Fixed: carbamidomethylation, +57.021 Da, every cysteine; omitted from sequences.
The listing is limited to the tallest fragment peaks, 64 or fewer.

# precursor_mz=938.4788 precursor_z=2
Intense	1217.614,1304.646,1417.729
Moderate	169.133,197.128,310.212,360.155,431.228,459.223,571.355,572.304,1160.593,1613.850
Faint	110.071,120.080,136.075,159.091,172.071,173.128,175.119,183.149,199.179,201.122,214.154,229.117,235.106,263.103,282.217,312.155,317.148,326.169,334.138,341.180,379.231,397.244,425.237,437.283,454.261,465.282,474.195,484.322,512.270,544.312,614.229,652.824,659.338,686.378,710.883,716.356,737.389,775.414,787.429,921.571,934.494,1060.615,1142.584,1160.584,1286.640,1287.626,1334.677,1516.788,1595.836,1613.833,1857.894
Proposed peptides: {"FDPVISGPEFTDSPVLR": "99%"}
Modified residues: none; Calculated mass: 1874.9414 Da; Share of listed intensity explained: 90%; Bond coverage: 12 of 16; Protein match: Flowering time control protein FPA-like isoform X1 (LOC107763232, A0A1S3XB73); Residues: 371-387; Measured neutral mass: 1874.943 Da
Fragment matches: 175.119 y1; 484.322 y4; 571.355 y5; 686.378 y6; 787.429 y7; 934.494 y8; 1160.593 y10; 1217.614 y11; 1304.646 y12; 652.824 y12 2+; 1417.729 y13; 1516.788 y14; 1613.850 y15; 263.103 b2; 360.155 b3; 459.223 b4; 572.304 b5; 659.338 b6; 716.356 b7; 1142.584 y10-H2O; 1286.640 y12-H2O; 1287.626 y12-NH3; 1595.836 y15-H2O; 235.106 a2; 431.228 a4; 544.312 a5; 169.133 int(PV-CO); 173.128 int(IS-CO); 197.128 int(PV); 201.122 int(IS); 310.212 int(PVI); 312.155 int(DPV); 397.244 int(PVIS); 425.237 int(DPVI); 454.261 int(PVISG); 120.080 F immonium

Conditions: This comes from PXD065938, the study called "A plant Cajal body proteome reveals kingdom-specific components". The sample was obtained from Nicotiana benthamiana. Proteolysis: trypsin. The software merged each recognised isotope cluster into one peak at charge 1.